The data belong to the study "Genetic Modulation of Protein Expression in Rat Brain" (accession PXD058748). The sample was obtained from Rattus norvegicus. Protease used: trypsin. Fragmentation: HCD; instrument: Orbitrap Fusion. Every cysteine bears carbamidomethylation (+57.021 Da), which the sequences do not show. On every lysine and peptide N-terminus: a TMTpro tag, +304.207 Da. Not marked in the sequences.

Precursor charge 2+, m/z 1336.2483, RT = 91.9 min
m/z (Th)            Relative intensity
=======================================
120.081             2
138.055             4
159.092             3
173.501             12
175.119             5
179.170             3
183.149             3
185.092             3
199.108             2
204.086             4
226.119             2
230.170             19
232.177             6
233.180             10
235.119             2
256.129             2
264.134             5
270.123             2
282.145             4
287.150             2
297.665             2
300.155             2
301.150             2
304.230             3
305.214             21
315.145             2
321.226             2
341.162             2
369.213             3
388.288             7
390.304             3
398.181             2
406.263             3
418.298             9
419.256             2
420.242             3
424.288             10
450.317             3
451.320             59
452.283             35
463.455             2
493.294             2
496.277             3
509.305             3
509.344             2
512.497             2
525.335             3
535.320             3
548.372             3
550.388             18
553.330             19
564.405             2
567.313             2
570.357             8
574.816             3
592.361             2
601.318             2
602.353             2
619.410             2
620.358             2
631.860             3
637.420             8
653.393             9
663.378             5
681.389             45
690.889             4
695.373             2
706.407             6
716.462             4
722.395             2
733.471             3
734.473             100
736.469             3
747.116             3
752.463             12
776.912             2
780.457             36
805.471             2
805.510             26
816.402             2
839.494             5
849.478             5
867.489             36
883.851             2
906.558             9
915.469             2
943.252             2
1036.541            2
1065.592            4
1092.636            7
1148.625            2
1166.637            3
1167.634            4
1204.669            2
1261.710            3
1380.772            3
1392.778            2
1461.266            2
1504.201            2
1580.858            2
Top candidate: FTQVSPTTLTAQWTAPSVK
Chance of being right: 99%
Chemical formula: C110[13C]14H197N25[15N]4O35 | Intensity explained: 72% | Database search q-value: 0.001 | Measured neutral mass: 2670.482 Da
Fragment assignments: {"451.32": "y1", "550.39": "y2", "637.42": "y3", "734.47": "y4", "805.51": "y5", "906.56": "y6", "1092.64": "y7", "1392.78": "y10", "452.28": "b1", "553.33": "b2", "681.39": "b3", "780.46": "b4", "867.49": "b5", "1065.59": "b7", "1166.64": "b8", "1380.77": "b10", "619.41": "y3-H2O", "716.46": "y4-H2O", "535.32": "b2-H2O", "663.38": "b3-H2O", "849.48": "b5-H2O", "1148.63": "b8-H2O", "1261.71": "b9-H2O", "424.29": "a1", "525.34": "a2", "653.39": "a3", "752.46": "a4", "839.49": "a5", "185.09": "internal-SP", "199.11": "internal-PT", "256.13": "internal-APS", "282.15": "internal-PTT-H2O", "287.15": "internal-QW-CO", "300.16": "internal-PTT", "301.15": "internal-TAQ", "315.15": "internal-QW", "120.08": "immonium F", "159.09": "immonium W", "305.21": "cleaved tag", "1167.63": "b8 iso1"}